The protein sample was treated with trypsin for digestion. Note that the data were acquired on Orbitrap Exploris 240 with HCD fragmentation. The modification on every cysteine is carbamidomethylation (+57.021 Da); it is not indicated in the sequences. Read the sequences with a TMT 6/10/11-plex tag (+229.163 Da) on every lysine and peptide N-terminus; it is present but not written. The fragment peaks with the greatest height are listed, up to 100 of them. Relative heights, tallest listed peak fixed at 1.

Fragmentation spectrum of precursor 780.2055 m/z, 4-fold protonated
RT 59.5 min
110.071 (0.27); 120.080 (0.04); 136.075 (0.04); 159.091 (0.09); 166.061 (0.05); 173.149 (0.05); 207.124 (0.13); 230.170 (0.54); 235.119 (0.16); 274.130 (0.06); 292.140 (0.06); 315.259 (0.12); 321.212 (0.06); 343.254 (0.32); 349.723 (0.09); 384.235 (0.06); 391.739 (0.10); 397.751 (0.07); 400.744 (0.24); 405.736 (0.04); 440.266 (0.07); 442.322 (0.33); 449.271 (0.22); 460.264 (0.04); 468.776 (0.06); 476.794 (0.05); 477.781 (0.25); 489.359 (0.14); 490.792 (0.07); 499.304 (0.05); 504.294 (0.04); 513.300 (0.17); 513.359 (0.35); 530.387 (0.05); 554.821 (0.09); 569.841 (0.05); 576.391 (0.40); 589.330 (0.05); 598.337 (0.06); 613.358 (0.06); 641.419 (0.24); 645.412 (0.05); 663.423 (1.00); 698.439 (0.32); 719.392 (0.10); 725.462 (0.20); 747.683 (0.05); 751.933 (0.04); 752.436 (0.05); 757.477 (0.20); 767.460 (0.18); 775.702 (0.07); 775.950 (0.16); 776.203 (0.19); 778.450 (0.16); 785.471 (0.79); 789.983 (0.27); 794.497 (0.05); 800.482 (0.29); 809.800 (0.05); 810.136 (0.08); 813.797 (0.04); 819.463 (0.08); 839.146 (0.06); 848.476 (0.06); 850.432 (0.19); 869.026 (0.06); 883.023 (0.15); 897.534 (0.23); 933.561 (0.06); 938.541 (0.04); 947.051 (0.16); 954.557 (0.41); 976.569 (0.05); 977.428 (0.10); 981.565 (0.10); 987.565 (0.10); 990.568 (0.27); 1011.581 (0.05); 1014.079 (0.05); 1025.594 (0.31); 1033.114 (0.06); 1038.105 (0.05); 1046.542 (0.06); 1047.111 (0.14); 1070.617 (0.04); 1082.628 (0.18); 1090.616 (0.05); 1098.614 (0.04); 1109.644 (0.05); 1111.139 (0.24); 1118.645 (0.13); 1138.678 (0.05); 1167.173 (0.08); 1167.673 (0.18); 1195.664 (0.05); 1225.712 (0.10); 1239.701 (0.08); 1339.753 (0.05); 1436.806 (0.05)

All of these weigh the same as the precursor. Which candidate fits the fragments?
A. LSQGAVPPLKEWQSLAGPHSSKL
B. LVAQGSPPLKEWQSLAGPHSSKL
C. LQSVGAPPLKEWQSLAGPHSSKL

Answer B: LVAQGSPPLKEWQSLAGPHSSKL.

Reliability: almost certain, 99%
Peak labels: 489.36: y2+, 576.39: y3+, 663.42: y4+, 800.48: y5+, 400.74: y5++, 897.53: y6+, 449.27: y6++, 954.56: y7+, 477.78: y7++, 1025.59: y8+, 513.30: y8++, 1138.68: y9+, 569.84: y9++, 1225.71: y10+, 613.36: y10++, 1118.65: y16++, 1167.17: y17++, 778.45: y17+++, 343.25: b1+, 442.32: b2+, 513.36: b3+, 641.42: b4+, 698.44: b5+, 785.47: b6+, 725.46: b10++, 789.98: b11++, 883.02: b12++, 947.05: b13++, 990.57: b14++, 1047.11: b15++, 1082.63: b16++, 1111.14: b17++, 645.41: y4-H2O+, 391.74: y5-H2O++, 440.27: y6-H2O++, 468.78: y7-H2O++, 504.29: y8-H2O++, 1109.64: y16-H2O++, 767.46: b6-H2O+, 938.54: b13-NH3++, 981.57: b14-H2O++, 1038.11: b15-H2O++, 315.26: a1+, 757.48: a6+, 775.70: prec-H2O++++, 775.95: prec-NH3++++, 207.12: PH-CO internal, 235.12: PH internal, 292.14: GPH internal, 794.50: PPLKE internal, 1011.58: PLKEWQ internal, 110.07: H immonium, 159.09: W immonium, 230.17: cleaved tag, 776.20: prec-NH3++++ iso1, 1167.67: y17++ iso1